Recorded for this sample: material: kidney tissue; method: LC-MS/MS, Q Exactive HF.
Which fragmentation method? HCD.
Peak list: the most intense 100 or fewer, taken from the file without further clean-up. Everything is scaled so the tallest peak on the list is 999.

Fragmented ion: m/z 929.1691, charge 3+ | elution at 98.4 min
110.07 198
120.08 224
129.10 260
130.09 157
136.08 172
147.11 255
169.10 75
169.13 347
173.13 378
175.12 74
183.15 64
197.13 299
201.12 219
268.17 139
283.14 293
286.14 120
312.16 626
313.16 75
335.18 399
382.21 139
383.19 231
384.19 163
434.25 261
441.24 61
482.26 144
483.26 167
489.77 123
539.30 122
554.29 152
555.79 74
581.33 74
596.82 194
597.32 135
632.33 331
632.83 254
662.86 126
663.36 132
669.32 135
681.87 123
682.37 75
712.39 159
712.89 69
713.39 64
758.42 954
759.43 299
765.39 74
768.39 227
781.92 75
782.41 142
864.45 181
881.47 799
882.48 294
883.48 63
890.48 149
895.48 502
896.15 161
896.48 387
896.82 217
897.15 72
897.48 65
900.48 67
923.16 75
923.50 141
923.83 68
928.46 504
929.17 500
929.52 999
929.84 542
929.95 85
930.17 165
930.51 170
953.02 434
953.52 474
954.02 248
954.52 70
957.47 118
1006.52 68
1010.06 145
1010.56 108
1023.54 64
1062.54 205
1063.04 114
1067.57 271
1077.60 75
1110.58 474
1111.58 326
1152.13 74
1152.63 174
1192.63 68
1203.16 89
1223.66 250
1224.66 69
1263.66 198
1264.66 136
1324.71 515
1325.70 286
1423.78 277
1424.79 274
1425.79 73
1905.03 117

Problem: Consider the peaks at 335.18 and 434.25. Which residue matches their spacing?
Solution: Difference 99.07, in line with valine (V) (residue mass 99.07).

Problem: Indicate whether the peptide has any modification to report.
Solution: No.

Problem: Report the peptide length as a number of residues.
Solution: The peptide is 27 residues long.

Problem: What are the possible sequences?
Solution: VPANTGLDLPVDAVVTLSQHPNIVGMK
Est. probability: 0.90
Other possibilities: PVANTGLDLPVDAVVTLSQHPNIVGMK, 0.10
Two adjacent residues could be the other way round.

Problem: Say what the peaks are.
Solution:
147.11 → y1
335.18 → y3
434.25 → y4
758.42 → y7
895.48 → y8
1023.54 → y9
1110.58 → y10
555.79 → y10^2+
1223.66 → y11
1324.71 → y12
662.86 → y12^2+
1423.78 → y13
712.39 → y13^2+
1905.03 → y18
953.02 → y18^2+
1152.13 → y22^2+
896.15 → y26^3+
197.13 → b2
268.17 → b3
382.21 → b4
483.26 → b5
768.39 → b8
881.47 → b9
1077.60 → b11
1192.63 → b12
1263.66 → b13
129.10 → y1-H2O
130.09 → y1-NH3
1006.52 → y9-NH3
864.45 → b9-NH3
169.13 → a2
923.16 → precursor-H2O^3+
923.50 → precursor-NH3^3+
929.17 → precursor^3+
169.10 → internal PA
173.13 → internal VT-CO
201.12 → internal VT
283.14 → internal PAN
286.14 → internal GLD
312.16 → internal PVD
383.19 → internal PVDA
384.19 → internal PANT
482.26 → internal PVDAV
554.29 → internal PANTGL
581.33 → internal PVDAVV
110.07 → imm. H
313.16 → internal PVD 13C
663.36 → y12^2+ 13C
712.89 → y13^2+ 13C
713.39 → y13^2+ 13C2
759.43 → y7 13C
882.48 → b9 13C
883.48 → b9 13C2
896.48 → y26^3+ 13C
896.82 → y26^3+ 13C2
897.15 → y26^3+ 13C3
923.83 → precursor-NH3^3+ 13C
953.52 → y18^2+ 13C
954.02 → y18^2+ 13C2
954.52 → y18^2+ 13C3
1111.58 → y10 13C
1152.63 → y22^2+ 13C
1224.66 → y11 13C
1264.66 → b13 13C
1325.70 → y12 13C
1424.79 → y13 13C
1425.79 → y13 13C2